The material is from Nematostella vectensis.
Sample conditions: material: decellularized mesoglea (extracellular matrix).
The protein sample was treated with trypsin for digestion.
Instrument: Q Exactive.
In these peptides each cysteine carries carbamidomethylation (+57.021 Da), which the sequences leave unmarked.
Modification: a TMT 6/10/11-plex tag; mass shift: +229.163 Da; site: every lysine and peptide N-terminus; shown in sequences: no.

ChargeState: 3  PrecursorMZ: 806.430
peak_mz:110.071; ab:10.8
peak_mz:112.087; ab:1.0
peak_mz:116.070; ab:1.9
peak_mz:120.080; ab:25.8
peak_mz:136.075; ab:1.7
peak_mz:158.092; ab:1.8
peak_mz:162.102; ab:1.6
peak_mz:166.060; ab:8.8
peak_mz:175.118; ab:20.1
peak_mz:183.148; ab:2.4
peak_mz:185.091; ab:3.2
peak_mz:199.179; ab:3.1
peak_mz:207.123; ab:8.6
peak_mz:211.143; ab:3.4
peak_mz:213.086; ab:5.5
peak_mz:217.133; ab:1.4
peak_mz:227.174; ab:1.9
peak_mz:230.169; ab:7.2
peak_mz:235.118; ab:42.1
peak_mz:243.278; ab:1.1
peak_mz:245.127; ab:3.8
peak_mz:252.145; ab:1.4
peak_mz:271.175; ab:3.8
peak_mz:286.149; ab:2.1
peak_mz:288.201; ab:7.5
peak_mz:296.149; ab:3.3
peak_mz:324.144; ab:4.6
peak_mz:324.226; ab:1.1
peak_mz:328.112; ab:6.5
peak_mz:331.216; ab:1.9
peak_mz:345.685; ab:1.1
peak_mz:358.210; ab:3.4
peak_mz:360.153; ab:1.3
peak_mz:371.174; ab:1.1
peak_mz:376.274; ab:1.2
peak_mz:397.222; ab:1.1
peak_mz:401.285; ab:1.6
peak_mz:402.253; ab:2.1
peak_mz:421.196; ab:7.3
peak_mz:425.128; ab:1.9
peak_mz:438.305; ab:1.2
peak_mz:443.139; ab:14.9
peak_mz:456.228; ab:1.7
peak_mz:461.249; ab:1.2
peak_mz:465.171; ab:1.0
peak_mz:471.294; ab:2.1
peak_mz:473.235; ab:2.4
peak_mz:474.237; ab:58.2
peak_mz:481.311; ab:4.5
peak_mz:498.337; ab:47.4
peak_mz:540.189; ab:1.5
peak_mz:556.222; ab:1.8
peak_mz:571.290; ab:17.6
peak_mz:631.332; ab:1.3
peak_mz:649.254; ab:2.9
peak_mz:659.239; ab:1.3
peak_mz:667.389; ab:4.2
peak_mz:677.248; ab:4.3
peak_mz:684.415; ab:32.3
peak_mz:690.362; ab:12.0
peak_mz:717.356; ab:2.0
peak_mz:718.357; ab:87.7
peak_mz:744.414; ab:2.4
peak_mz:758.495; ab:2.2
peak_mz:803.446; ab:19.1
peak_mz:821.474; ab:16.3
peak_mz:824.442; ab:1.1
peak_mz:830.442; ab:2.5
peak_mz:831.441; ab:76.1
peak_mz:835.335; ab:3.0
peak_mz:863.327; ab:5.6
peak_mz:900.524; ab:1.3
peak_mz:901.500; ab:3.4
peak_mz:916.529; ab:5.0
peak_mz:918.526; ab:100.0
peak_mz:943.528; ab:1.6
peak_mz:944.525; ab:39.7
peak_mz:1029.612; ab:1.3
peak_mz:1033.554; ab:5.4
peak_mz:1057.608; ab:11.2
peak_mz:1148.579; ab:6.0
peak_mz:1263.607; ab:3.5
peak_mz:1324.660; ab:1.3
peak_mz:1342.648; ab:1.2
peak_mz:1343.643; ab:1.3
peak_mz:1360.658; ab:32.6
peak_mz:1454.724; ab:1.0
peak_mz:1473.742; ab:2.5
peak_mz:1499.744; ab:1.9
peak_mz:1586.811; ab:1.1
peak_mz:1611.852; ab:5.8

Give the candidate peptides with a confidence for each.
{"EDPFILLPDDDPHWPIIR": 0.99}

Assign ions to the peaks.
  918.526 y_7
  718.357 b_4
  831.441 b_5
  474.237 b_2
  498.337 y_4
  235.118 PH internal
  944.525 b_6
  1360.658 y_11
  684.415 y_5
  120.080 imm. F
  175.118 y_1
  803.446 a_5
  571.290 b_3
  821.474 y_6
  443.139 PDDD internal
  690.362 a_4
  1057.608 b_7
  110.071 imm. H
  207.123 PH-CO internal
  288.201 y_2
  421.196 PHW internal
  230.169 tag ion
  328.112 PDD internal
  1148.579 y_9
  213.086 DP internal
  1033.554 y_8
  916.529 a_6
  324.144 HW internal
  481.311 y_4-NH3
  677.248 PDDDPH internal
  667.389 y_5-NH3
  245.127 PF internal
  271.175 y_2-NH3
  1263.607 y_10
  211.143 LP internal
  358.210 PFI internal
  901.500 y_7-NH3
  296.149 HW-CO internal
  185.091 DP-CO internal
  199.179 IL-CO internal
  1473.742 y_12
  183.148 LP-CO internal
  744.414 PHWPII internal
  473.235 DPFI internal
  471.294 PFIL internal
  227.174 IL internal
  1499.744 b_11
  331.216 a_1
  158.092 y_1-NH3
  456.228 b_2-H2O
  401.285 y_3
  540.189 PDDDP internal
  217.133 PF-CO internal
  1343.643 y_11-NH3
  1029.612 a_7
  360.153 DPF internal
  631.332 PHWPI internal
  1342.648 y_11-H2O
  1586.811 y_13
  324.226 LLP internal
  397.222 WPI internal
  465.171 DDPH internal
  112.087 imm. R-NH3

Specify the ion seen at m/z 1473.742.
m/z: 1473.742 | Ion: y_12 | Description: the last 12 residues (LPDDDPHWPIIR), charge 1+

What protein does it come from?
tRNA (cytosine(34)-C(5))-methyltransferase (NEMVEDRAFT_v1g20689, A7SAM8), residues 477 to 494.

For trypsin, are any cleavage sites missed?
No.